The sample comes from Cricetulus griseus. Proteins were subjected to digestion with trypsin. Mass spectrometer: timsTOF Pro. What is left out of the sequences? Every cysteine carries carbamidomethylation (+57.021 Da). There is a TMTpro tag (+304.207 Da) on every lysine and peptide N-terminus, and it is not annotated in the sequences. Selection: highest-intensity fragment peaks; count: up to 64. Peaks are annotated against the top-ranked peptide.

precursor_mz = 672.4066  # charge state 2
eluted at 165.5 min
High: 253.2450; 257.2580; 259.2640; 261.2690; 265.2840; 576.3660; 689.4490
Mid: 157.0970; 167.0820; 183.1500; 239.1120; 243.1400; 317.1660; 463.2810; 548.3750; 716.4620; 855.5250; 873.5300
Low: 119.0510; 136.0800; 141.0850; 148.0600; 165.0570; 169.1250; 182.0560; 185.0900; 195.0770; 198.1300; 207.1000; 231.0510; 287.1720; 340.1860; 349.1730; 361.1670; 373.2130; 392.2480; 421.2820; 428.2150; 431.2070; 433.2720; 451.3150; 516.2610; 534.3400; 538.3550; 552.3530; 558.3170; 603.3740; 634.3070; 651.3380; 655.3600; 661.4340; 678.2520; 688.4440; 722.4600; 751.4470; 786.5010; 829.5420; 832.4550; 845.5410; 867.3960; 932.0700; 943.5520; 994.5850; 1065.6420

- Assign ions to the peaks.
  558.3170 is y5, 655.3600 is y6, 392.2480 is b1, 463.2810 is b2, 576.3660 is b3, 689.4490 is b4, 786.5010 is b5, 873.5300 is b6, 855.5250 is b6-18, 548.3750 is a3, 845.5410 is a6, 340.1860 is internal PLE

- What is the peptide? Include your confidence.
  #1 SALLPSPLEL (very high)

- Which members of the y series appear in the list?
  y5 and y6.

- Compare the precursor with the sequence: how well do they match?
  Theory gives m/z 672.4089; the error is then -3.4 ppm.

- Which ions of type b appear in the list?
  b1, b2, b3, b4, b5 and b6.